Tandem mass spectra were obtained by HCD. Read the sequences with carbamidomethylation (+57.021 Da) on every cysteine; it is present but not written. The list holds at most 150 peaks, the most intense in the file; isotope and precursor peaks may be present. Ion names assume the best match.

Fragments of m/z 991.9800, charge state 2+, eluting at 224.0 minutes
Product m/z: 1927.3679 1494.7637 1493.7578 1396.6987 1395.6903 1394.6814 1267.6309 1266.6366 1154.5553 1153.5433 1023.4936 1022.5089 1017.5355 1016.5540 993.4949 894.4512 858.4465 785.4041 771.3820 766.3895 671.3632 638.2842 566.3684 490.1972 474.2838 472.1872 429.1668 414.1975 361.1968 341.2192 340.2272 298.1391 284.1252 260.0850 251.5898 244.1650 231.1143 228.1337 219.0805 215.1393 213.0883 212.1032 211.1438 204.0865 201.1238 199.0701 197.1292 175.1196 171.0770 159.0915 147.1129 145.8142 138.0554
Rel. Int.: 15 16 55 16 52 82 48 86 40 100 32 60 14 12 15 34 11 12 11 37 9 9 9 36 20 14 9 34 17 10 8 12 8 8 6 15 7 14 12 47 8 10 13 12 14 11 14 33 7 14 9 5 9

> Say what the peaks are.
175.1196 = y1, 361.1968 = y2, 474.2838 = y3, 766.3895 = y5, 894.4512 = y6, 1022.5089 = y7, 1153.5433 = y8, 1266.6366 = y9, 1394.6814 = y10, 1493.7578 = y11, 490.1972 = b5, 472.1872 = b5-H2O, 219.0805 = internal SM, 228.1337 = internal VQ, 231.1143 = internal MV, 341.2192 = internal VQL, 159.0915 = Imm-W, 1154.5553 = y8+i, 1267.6309 = y9+i, 1395.6903 = y10+i, 1396.6987 = y10+2i, 1494.7637 = y11+i

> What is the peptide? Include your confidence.
VGDSMVQLMQQYEIWR - secure

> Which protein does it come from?
Platelet-activating factor acetylhydrolase IB subunit alpha2 (PAFAH1B2, P68402), residues 45 to 60.

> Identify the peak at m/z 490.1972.
Assignment for m/z 490.1972: b5, i.e. the first 5 residues (VGDSM), charge 1+.